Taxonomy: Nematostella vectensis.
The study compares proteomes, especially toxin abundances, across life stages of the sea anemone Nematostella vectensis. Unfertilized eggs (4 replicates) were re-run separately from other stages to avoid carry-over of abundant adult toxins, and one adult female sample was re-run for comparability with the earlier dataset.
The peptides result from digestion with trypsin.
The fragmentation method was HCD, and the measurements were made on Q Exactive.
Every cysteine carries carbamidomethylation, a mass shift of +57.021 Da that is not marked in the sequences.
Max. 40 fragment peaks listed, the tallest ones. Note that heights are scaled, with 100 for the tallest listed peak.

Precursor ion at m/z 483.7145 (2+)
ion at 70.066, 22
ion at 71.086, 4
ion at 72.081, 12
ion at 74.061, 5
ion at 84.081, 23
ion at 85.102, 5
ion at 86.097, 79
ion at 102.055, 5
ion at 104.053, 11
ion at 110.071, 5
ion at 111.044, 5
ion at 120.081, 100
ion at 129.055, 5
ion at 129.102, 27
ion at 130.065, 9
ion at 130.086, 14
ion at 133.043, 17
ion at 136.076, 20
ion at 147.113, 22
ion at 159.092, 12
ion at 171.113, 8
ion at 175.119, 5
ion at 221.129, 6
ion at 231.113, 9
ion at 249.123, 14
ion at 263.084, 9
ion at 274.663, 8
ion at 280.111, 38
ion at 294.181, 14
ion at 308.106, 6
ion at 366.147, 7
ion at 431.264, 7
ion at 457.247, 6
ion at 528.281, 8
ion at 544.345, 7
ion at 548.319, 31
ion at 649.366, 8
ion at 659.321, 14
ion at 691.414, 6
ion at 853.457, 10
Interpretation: CFMAYFK
Confidence: firm
Alternatives: none close
Formula: C46H63N9O10S2
Monoisotopic mass: 965.4139 Da
Matched intensity: 52%
Source protein: Anoctamin (NEMVEDRAFT_v1g159852, A7RKU7)
Observed mass: 965.414 Da
Order taken from the database: C1-F2
Peak identities: 147.11 [y1+], 294.18 [y2+], 457.25 [y3+], 528.28 [y4+], 659.32 [y5+], 308.11 [b2+], 129.10 [y1-H2O+], 130.09 [y1-NH3+], 133.04 [a1+], 280.11 [a2+], 366.15 [internal MAY], 84.08 [imm K-NH3], 104.05 [imm M], 120.08 [imm F], 136.08 [imm Y]